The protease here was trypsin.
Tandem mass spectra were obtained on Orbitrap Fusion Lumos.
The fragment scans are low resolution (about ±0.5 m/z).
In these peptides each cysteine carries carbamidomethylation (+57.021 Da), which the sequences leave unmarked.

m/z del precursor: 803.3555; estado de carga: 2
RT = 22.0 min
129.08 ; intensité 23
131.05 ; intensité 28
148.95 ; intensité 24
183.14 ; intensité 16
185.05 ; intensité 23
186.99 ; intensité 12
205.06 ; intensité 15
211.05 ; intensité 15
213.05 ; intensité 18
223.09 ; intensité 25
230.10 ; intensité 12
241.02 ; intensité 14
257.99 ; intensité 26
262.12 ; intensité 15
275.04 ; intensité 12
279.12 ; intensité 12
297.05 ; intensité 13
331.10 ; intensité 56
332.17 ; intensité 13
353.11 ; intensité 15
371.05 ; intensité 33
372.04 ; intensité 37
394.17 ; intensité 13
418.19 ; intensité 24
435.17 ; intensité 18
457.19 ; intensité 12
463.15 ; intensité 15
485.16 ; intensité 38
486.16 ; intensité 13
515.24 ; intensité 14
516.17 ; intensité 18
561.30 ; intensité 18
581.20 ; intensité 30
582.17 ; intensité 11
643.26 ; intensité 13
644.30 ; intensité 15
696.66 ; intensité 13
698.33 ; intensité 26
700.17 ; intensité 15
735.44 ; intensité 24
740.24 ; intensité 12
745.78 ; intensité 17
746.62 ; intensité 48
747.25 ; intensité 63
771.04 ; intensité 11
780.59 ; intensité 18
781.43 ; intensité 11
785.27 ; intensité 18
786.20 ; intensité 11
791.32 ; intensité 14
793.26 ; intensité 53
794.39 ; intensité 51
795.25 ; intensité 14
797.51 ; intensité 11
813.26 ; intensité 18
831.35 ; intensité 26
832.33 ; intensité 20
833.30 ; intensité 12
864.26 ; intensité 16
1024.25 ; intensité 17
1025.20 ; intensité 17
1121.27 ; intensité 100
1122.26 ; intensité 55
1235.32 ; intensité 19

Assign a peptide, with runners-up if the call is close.
  LPCNPCAPDYSPSK	0.99

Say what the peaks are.
129.08 y1-H2O+, 183.14 a2+, 211.05 b2+, 331.10 y3+, 353.11 b3-H2O+, 371.05 b3+, 418.19 y4+, 457.19 a4+, 485.16 b4+, 486.16 b4+ iso1, 561.30 y10++, 581.20 y5+, 582.17 b5+, 698.33 y12++, 747.25 y13++, 785.27 a7+, 793.26 y7+, 813.26 b7+, 864.26 y8+, 1024.25 y9+, 1121.27 y10+, 1122.26 y10+ iso1, 1235.32 y11+

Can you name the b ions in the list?
b2, b3, b4, b5 and b7.

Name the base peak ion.
mz=1121.27; ion=y10+; description=the last 10 residues (PCAPDYSPSK), charge 1+

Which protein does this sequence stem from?
Keratin, type I cuticular Ha5 (KRT35, Q92764), residues 408 to 421.

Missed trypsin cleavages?
Missed cleavages: none.